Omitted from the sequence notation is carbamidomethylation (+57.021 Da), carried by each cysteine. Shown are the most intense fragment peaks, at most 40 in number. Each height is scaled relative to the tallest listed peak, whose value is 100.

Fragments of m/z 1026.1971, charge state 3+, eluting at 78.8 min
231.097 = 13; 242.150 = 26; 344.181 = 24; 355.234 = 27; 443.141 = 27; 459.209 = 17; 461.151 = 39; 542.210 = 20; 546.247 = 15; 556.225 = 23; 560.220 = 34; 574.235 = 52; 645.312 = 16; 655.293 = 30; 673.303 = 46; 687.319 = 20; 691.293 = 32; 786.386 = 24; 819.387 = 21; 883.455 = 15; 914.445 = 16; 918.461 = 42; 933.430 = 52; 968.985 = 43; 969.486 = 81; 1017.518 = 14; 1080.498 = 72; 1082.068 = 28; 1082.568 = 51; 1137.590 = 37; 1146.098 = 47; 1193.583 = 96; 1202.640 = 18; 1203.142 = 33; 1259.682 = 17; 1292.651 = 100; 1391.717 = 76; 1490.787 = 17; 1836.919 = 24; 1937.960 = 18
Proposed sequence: VDDTELIQLLTGSSNVVVLFNKNNCQR, near certain, 99%
PTMs: only the fixed ones; Chemical formula: C131H218N38O45S; Calculated monoisotopic mass: 3075.5659 Da; Cleavages seen: 14 of 26; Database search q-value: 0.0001; Protein: GH08893p (Dmel\CG11790, Q8SWX6); Location: 25-51; Precursor neutral mass: 3075.569 Da; Residues whose order the peaks leave open: V1-E5, G12-N15, N23-R27
Peak assignments:
| m/z | ion |
|---|---|
| 231.097 | internal TE |
| 242.150 | internal IQ |
| 344.181 | internal TEL |
| 355.234 | internal LIQ |
| 459.209 | internal DTEL |
| 461.151 | internal DDTE |
| 542.210 | b5-H2O |
| 560.220 | b5 |
| 645.312 | a6 |
| 655.293 | b6-H2O |
| 673.303 | b6 |
| 691.293 | y5 |
| 786.386 | b7 |
| 819.387 | y6 |
| 914.445 | b8 |
| 918.461 | y16++ |
| 933.430 | y7 |
| 968.985 | y17++ |
| 969.486 | y17++ M+1 |
| 1080.498 | y8 |
| 1082.068 | y19++ |
| 1082.568 | y19++ M+1 |
| 1137.590 | y20-NH3++ |
| 1146.098 | y20++ |
| 1193.583 | y9 |
| 1202.640 | y21++ |
| 1203.142 | y21++ M+1 |
| 1292.651 | y10 |
| 1391.717 | y11 |
| 1490.787 | y12 |

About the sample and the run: Organism(s): Drosophila melanogaster. Sample conditions: material: ovary; genotype: transgenic Zucchini-TurboID; treatment: bait: Zucchini-TurboID; extract: streptavidin-enriched biotinylated peptides. Cleavage enzyme: trypsin. Acquisition details: instrument Orbitrap Eclipse, fragmentation HCD.